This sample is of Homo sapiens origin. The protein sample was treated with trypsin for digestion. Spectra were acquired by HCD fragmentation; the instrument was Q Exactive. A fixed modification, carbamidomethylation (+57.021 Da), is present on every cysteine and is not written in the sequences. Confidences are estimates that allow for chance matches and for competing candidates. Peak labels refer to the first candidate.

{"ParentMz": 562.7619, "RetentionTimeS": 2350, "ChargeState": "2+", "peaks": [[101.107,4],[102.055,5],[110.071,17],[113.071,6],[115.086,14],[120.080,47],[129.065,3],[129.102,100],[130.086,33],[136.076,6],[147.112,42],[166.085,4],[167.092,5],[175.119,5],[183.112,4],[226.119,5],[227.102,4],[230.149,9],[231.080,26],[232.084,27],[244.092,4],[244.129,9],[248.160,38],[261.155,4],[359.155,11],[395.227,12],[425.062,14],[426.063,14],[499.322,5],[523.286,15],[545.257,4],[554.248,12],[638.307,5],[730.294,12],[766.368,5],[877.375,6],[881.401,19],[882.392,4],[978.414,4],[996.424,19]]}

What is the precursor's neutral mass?
Computed: 1123.509 Da. Method: (m/z − 1.00728) × 2.

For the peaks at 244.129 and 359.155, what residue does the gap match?
Delta = 115.026; match: aspartate (D) (residue mass 115.027).

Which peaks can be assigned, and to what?
y1	147.11
y2	248.16
y3	395.23
y5	523.29
y6	638.31
y7	766.37
y8	881.40
y9	996.42
b2	244.13
b3	359.16
b7	730.29
b9	978.41
y1-H2O	129.10
y1-NH3	130.09
y2-H2O	230.15
b2-H2O	226.12
b2-NH3	227.10
a1	101.11
prec-NH3^2	554.25
int(GA)	129.07
int(DQ)	244.09
imm. F	120.08

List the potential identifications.
KDDQDGAFTK - 99%

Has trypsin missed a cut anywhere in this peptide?
1 altogether: after K1.

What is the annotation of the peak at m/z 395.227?
m/z 395.227 = y3; the last 3 residues (FTK), charge 1+.

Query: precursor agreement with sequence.
Referenced to the computed m/z of 562.7646, the error is -4.7 ppm.